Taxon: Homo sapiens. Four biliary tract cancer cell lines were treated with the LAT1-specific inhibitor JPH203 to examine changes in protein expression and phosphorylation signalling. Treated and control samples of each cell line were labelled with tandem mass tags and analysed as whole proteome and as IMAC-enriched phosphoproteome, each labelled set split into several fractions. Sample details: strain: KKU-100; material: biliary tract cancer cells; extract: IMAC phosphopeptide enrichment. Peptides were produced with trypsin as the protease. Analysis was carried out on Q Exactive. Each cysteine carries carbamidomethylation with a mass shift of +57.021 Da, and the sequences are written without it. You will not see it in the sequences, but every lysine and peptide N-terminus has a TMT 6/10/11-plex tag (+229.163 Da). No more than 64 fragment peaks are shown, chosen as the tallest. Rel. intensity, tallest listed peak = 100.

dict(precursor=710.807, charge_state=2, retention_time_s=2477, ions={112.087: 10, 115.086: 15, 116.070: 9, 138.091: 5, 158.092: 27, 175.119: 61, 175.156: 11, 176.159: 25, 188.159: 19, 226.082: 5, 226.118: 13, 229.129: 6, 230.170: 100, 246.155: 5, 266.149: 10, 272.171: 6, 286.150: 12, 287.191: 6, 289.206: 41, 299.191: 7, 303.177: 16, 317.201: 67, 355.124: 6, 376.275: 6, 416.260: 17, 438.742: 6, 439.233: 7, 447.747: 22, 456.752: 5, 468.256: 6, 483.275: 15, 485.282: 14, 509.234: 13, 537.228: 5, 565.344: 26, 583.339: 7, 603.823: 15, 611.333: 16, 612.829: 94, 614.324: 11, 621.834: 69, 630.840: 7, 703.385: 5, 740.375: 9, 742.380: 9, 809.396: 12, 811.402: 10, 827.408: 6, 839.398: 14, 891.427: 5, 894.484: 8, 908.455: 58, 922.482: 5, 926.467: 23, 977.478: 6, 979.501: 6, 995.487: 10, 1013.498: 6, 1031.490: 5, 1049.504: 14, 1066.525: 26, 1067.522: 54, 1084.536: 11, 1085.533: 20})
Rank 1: SPS[+79.9663]QES[+79.9663]IGAR - moderate / S[+79.9663]PSQES[+79.9663]IGAR - very weak
Protein match: Caskin-2 (CASKIN2, Q8WXE0); Species: Homo sapiens; Observed mass: 1419.599 Da
Matched peaks for the first candidate:
mz,ion
112.087,immonium R-NH3
158.092,y1-NH3
175.119,y1
229.129,y2-NH3
230.170,whole tag
246.155,y2
286.150,y3-NH3
289.206,a1
303.177,y3
317.201,b1
416.260,y4
483.275,b3-H3PO4
485.282,y5-H3PO4
611.333,b4-H3PO4
614.324,y6-H3PO4
740.375,b5-H3PO4
742.380,y7-H3PO4